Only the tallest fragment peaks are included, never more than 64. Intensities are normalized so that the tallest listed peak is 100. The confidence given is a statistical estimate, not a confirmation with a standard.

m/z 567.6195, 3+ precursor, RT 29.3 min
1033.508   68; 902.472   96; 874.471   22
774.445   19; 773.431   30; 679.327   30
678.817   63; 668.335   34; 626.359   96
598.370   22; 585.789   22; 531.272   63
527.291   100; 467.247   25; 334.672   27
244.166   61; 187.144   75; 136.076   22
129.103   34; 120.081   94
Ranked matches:
* RLEQVFEMHGETPK (0.99)
Mods: none | Precursor mass error: +0.9 ppm | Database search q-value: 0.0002 | Order taken from the database: R1-Q4, G10-E11, P13-K14
Peak assignments: 527.291 -> b4; 626.359 -> b5; 902.472 -> b7; 120.081 -> immonium F; 1033.508 -> b8; 678.817 -> b11^2; 531.272 -> y5; 244.166 -> y2; 129.103 -> y1-18; 668.335 -> y6; 773.431 -> b6; 334.672 -> y6^2; 585.789 -> b9^2; 874.471 -> a7; 598.370 -> a5

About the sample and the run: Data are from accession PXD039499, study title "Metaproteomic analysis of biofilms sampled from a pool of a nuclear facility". enzyme=trypsin. The instrument used was Q Exactive HF.